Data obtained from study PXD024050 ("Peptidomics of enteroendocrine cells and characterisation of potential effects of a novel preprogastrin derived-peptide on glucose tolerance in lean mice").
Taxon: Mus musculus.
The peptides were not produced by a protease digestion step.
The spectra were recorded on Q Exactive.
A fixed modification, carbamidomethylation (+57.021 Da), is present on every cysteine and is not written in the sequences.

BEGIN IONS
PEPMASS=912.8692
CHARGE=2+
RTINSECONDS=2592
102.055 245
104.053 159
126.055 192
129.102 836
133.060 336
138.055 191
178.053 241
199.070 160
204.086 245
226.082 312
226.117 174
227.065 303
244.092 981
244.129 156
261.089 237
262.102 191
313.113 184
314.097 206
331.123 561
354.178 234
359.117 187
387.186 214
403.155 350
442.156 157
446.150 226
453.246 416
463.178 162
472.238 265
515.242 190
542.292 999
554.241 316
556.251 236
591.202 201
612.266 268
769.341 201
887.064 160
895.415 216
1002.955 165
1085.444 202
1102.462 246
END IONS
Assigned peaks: 244.09 (y2-H2O); 331.12 (internal ESN); 133.06 (y1); 612.27 (b5-NH3); 1102.46 (b9); 102.06 (imm. E); 446.15 (y4-NH3); 387.19 (b3); 1085.44 (b9-NH3); 769.34 (b7-H2O); 262.10 (y2); 515.24 (b4); 359.12 (y3-NH3); 313.11 (internal ESN-H2O); 463.18 (y4); 104.05 (imm. M)
Hits:
* [+42.0106]-TKDQNGTWEMESNEN [0.90]
Chemical formula: C73H109N21O32S; Precursor mass error: -1.6 ppm; Explained intensity: 40%; Cleavages seen: 6 of 14; Source protein: Retinol-binding protein 2 (Rbp2, Q08652); Measured neutral mass: 1823.724 Da; Stretches of unproven order: T1-D3, N5-E9, M10-E11, S12-N13